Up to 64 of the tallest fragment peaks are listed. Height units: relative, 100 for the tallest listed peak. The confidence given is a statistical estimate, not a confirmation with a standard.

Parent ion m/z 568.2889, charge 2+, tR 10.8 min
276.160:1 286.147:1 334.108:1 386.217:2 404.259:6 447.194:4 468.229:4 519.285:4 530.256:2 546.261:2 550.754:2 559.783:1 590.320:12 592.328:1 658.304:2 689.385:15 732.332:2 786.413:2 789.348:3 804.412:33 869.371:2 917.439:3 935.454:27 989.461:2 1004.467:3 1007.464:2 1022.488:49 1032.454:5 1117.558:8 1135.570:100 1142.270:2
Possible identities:
1. LSMDVADKEK	99%
Calculated mass: 1134.5591 Da
Precursor error: +3.7 ppm
Bond coverage: 9 of 9
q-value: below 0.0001
Observed mass: 1134.563 Da
Peak annotations: 1135.570 (p), 1022.488 (y9), 804.412 (y7), 935.454 (y8), 689.385 (y6), 590.320 (y5), 468.229 (y8^2), 447.194 (b4), 519.285 (y4), 1004.467 (y9-H2O), 917.439 (y8-H2O), 546.261 (b5), 732.332 (b7), 786.413 (y7-H2O), 989.461 (b9), 276.160 (y2), 559.783 (p-NH3^2), 334.108 (internal-SMD)

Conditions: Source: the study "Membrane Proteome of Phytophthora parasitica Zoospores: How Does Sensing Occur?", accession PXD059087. Species: Phytophthora nicotianae. Experimental condition: material: zoospore flagella membrane fraction; time: zoospore stage; medium: V8 liquid medium, then 2% water agar for 7 days, zoospores released in water; extract: membrane-enriched (Mem-PER), SDS-PAGE gel band in-gel tryptic digest. Digested with trypsin. Spectra from timsTOF Pro.